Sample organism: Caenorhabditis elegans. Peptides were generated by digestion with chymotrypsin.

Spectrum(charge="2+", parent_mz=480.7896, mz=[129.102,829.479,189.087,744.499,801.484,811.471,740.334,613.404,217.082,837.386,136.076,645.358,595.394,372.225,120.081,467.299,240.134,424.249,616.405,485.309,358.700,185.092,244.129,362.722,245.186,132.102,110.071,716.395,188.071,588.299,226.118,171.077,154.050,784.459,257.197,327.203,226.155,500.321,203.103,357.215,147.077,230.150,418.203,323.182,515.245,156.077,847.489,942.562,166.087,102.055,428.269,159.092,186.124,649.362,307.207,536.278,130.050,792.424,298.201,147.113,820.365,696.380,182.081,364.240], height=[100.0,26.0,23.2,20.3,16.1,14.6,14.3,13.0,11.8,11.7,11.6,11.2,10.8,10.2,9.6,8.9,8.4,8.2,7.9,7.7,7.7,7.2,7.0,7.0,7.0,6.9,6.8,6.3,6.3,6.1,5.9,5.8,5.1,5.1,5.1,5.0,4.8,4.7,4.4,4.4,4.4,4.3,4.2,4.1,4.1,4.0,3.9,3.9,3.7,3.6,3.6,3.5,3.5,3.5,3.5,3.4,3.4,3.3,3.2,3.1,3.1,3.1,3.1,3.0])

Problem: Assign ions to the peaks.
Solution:
E immonium	102.055
y1	132.102
a2	189.087
b2	217.082
y2	245.186
internal-DKL	357.215
b6²⁺	358.700
y6-NH3²⁺	364.240
internal-KKD	372.225
y7-H2O²⁺	428.269
internal-KDKL	485.309
internal-KKDK	500.321
b5	588.299
y5	616.405
b6	716.395
y6	744.499
a7	801.484
b7-H2O	811.471
b7	829.479

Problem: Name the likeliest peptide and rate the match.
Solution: SEKKDKLL
Confidence: very strong